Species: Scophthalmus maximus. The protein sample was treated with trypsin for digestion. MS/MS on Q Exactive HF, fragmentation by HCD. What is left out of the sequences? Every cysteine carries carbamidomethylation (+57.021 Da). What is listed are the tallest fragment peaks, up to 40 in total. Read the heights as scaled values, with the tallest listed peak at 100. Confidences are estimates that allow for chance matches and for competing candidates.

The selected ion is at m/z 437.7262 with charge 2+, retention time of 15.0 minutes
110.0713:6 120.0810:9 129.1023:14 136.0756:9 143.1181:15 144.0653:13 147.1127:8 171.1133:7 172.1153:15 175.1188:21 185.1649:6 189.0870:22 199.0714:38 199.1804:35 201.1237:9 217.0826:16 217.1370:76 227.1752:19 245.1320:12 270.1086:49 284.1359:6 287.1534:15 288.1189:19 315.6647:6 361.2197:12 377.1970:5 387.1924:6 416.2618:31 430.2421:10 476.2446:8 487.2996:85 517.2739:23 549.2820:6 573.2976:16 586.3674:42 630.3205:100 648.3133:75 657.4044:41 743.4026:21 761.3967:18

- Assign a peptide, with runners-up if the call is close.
  MLGPDVSR
Reliability: 99%
Not ruled out: -

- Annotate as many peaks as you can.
  175.1188 y1 | 361.2197 y3 | 476.2446 y4 | 573.2976 y5 | 287.1534 y5++ | 630.3205 y6 | 315.6647 y6++ | 743.4026 y7 | 245.1320 b2 | 217.1370 a2 | 270.1086 int(GPD)
Likely interfering peptide: DTAVAGLAR (2+, m/z 437.24): 217.0826 b2 | 288.1189 b3 | 416.2618 y4 | 487.2996 y5 | 586.3674 y6 | 657.4044 y7